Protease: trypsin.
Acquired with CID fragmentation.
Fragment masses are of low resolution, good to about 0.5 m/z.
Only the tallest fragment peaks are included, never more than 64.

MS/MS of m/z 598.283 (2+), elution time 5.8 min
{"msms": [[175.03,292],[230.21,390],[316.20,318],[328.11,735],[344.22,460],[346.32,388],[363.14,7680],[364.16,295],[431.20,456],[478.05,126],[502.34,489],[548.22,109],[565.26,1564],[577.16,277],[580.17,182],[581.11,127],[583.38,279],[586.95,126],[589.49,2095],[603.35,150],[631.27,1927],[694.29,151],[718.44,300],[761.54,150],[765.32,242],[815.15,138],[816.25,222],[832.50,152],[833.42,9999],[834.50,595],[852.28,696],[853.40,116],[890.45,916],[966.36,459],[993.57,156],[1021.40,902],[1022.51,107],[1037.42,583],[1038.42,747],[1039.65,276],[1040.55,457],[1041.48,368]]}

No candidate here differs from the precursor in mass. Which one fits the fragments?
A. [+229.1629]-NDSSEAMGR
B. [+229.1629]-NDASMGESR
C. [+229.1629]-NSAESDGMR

C
Number of matched b and y ions: 6 for A, 4 for B and 15 for C.

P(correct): 99%
Peaks accounted for: b6 833.42, y3 363.14, precursor-H2O²⁺ 589.49, b4 631.27, y5 565.26, b7 890.45, b8 1021.40, y8 852.28, b6 isotope 834.50, b3 502.34, b1 344.22, b2 431.20, a1 316.20, b5 718.44, y3 isotope 364.16, y1 175.03, y7 765.32, b6-NH3 816.25, y8 isotope 853.40, b8 isotope 1022.51